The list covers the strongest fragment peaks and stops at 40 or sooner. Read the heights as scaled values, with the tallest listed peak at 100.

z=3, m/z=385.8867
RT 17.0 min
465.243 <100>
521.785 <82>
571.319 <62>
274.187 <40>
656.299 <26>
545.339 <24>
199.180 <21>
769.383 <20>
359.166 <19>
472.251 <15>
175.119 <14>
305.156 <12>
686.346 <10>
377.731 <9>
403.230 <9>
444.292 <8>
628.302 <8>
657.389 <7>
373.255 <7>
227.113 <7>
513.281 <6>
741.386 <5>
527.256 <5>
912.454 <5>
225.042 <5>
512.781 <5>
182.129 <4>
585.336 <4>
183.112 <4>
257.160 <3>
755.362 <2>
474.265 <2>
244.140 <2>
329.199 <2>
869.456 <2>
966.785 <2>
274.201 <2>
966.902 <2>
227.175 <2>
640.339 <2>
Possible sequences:
1. IISRDPAEVR (confidence 99%)
Modifications: none | Formula: C49H86N16O16 | Theoretical neutral mass: 1154.6408 Da | Error: -2.2 ppm | Protein: Uncharacterized protein (SS50377_15182, V6LMF8) | Position in protein: 162-171 | Organism: Spironucleus salmonicida | Precursor neutral mass: 1154.638 Da | Order taken from the database: S3-R4
Fragment annotation:
ion	m/z
y1	175.119
y2	274.187
y3	403.230
y4	474.265
y5	571.319
y6	686.346
y8^2	465.243
y9^2	521.785
b2	227.175
b5	585.336
y2-NH3	257.160
y8-NH3	912.454
y9-H2O^2	512.781
a2	199.180
internal-SR	244.140
internal-SRD	359.166
internal-ISRD	472.251

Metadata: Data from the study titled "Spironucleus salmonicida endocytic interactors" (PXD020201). Source species: Spironucleus salmonicida. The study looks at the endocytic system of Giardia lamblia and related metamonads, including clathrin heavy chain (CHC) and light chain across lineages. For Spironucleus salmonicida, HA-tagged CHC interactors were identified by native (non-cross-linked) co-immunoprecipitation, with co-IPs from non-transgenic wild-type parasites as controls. Sample details: extract: native anti-HA co-immunoprecipitation eluate. Protease used: trypsin. Acquisition instrument: Orbitrap Fusion Lumos.